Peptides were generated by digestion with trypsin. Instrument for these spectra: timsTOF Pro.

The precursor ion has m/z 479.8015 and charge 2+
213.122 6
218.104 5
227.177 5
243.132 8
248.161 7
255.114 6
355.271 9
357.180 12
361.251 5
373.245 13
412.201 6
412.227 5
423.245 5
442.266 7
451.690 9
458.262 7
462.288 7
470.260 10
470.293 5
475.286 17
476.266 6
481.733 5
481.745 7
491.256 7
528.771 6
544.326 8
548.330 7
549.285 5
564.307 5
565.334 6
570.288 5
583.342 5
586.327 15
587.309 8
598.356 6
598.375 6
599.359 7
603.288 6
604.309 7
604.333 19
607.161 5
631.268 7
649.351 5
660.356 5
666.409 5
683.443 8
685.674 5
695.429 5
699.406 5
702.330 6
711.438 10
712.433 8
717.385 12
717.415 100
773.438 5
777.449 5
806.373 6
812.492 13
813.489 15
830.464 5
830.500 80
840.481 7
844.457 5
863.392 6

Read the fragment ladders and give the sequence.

Precursor m/z = 479.8015, charge = 2+, neutral mass = 957.588 Da.

From the C-terminus, the y series, with water plus one proton (19.018) as its origin:
y2 248.161: +229.143 = a gap that may be K + T (this step gives no order)
y4 475.286: +227.125 = a gap that may be A + R, or L/I + N, or Q + V (this step gives no order)
y5 604.333: +129.047 = E
y6 717.415: +113.082 = L/I
y7 830.500: +113.085 = L/I
Final y -> MH+: 128.10 = K

b ions, from the N-terminus, starting at a proton (1.007):
b ion 355.271: +354.264 = a gap that this step does not resolve
b ion 598.356: +243.085 = a gap that may be D + Q, or E + N, or G + W (this step gives no order)
b ion 711.438: +113.082 = L/I
b ion 812.492: +101.054 = T
Whole peptide (MH+, less water) minus the last b ion: 128.09 = K

Given the precursor mass, the b ion at 598.356 and the y ion at 475.286 break bonds that are 114.04 apart: N

Assigned peptide KLLENLTK, theoretical mass 957.586 Da. Telling L from I takes more than these masses.

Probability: 0.99
Peak labels: [(717.415, "y6"), (830.500, "y7"), (604.333, "y5"), (475.286, "y4"), (586.327, "y5-H2O"), (812.492, "b7"), (357.180, "LEN internal"), (711.438, "b6"), (470.260, "LLEN internal"), (355.271, "b3"), (587.309, "y5-NH3"), (683.443, "a6"), (458.262, "y4-NH3"), (248.161, "y2"), (598.356, "b5"), (699.406, "y6-H2O"), (227.177, "LL internal")]